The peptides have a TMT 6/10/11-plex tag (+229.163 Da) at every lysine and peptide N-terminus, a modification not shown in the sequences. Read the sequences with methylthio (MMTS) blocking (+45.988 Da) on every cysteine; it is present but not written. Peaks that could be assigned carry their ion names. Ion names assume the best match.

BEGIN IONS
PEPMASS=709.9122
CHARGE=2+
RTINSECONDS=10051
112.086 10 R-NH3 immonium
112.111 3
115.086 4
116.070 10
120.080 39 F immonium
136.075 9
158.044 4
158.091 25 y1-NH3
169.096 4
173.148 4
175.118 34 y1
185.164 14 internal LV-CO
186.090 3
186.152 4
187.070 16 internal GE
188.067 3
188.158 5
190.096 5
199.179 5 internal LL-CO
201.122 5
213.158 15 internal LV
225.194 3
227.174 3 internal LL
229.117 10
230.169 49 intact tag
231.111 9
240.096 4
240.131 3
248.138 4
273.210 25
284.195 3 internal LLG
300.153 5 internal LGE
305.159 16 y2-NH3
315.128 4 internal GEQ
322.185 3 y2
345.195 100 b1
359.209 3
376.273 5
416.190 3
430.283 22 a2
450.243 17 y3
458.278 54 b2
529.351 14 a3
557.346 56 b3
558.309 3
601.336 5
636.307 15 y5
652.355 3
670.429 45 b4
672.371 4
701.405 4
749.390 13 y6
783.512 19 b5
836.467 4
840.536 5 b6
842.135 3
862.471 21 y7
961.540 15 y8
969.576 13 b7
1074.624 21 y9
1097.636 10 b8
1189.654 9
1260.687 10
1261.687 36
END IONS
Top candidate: DLVLLGEQFR
How sure: very high, 99%
Molecular formula: C62[13C]4H108N15[15N]O18
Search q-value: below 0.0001
Order taken from the database: none

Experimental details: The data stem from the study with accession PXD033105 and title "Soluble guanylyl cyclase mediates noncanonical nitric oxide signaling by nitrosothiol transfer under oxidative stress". Organisms in this study: Mus musculus and Rattus norvegicus. The digesting enzyme was trypsin. For these measurements the instrument was Q Exactive HF.